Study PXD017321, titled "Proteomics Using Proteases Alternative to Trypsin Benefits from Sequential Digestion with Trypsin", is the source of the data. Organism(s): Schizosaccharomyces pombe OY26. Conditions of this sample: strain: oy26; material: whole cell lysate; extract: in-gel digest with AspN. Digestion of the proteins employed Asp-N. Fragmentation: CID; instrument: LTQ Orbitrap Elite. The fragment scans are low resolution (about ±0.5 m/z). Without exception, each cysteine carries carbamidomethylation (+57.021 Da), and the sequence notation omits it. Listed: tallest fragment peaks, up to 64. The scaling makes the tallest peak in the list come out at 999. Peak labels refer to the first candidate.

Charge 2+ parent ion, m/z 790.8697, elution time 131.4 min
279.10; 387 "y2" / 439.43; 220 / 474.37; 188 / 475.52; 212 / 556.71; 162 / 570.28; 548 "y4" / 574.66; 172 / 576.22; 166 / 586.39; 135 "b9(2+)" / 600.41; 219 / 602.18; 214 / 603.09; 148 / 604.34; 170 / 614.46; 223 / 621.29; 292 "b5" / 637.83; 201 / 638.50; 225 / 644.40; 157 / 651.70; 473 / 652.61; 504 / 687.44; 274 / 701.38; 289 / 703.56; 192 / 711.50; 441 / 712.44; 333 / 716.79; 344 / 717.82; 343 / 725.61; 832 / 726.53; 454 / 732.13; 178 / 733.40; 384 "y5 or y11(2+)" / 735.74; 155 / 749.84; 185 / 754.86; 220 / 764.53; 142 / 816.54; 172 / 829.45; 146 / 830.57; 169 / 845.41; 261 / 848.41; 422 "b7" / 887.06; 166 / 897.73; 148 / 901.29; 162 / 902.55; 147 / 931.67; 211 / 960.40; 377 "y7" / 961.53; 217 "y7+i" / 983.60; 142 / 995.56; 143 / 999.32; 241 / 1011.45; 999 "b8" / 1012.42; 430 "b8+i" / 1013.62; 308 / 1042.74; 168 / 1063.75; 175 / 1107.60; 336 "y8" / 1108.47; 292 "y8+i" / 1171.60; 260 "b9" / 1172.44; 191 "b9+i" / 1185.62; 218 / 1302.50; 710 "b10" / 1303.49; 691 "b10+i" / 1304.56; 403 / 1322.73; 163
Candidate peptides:
- DMNLFKVYCMFL 0.99
Modifications: only the fixed ones
Calculated monoisotopic mass: 1579.7237 Da
Precursor mass error: +0.7 ppm
Bond coverage: 6 of 11
From protein: Uncharacterized helicase C694.02 (SPAC694.02, Q9P7T8)
Position in protein: 1691-1702
Observed mass: 1579.725 Da
Residues whose order the peaks leave open: D1-L4, K6-V7, F11-L12